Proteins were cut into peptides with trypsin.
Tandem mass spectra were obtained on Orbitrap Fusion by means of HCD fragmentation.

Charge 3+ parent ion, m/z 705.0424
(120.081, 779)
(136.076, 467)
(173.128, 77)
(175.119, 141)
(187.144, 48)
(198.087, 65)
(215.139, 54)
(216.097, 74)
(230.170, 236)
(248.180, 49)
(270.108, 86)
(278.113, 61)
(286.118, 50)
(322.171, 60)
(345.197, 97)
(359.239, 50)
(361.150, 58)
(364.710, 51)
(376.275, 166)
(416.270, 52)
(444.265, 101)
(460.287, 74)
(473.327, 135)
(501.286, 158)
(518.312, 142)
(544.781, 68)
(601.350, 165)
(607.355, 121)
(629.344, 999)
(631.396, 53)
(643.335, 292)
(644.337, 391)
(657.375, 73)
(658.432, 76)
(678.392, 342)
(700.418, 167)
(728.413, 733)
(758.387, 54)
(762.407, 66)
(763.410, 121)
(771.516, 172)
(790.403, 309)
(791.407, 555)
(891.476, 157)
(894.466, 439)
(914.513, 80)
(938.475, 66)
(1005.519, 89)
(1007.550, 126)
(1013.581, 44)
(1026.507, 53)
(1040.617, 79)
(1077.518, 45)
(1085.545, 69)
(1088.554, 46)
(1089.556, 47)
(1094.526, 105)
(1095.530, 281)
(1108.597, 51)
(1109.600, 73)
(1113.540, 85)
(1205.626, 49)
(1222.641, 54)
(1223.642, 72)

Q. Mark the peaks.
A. 175.119 is y1 +R; 359.239 is y3 +AI; 460.287 is y4 +T; 607.355 is y5 +F; 678.392 is y6 +A; 894.466 is y8 +TD; 1007.550 is y9 +L; 1108.597 is y10 +T; 1222.641 is y11 +N; 345.197 is b1 +[TMT6plex]-D; 444.265 is b2 +V; 501.286 is b3 +G; 629.344 is b4 +Q; 728.413 is b5 +V; 891.476 is b6 +Y; 1005.519 is b7 +N; 1088.554 is b8-H2O; 416.270 is a2; 601.350 is a4; 700.418 is a5; 187.144 is int(TL-CO); 198.087 is int(NT-H2O); 215.139 is int(TL); 216.097 is int(NT); 278.113 is int(YN); 120.081 is F immonium; 136.076 is Y immonium; 230.170 is tag ion; 1089.556 is b8-H2O 13C; 1223.642 is y11 13C

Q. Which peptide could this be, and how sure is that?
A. [TMT6plex]-DVGQVYNTLTDAFTAIR [0.99]

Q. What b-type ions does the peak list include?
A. b1, b2, b3, b4, b5, b6 and b7.

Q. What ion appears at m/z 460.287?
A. The peak at m/z 460.287 comes from y4, that is, the last 4 residues (TAIR), charge 1+.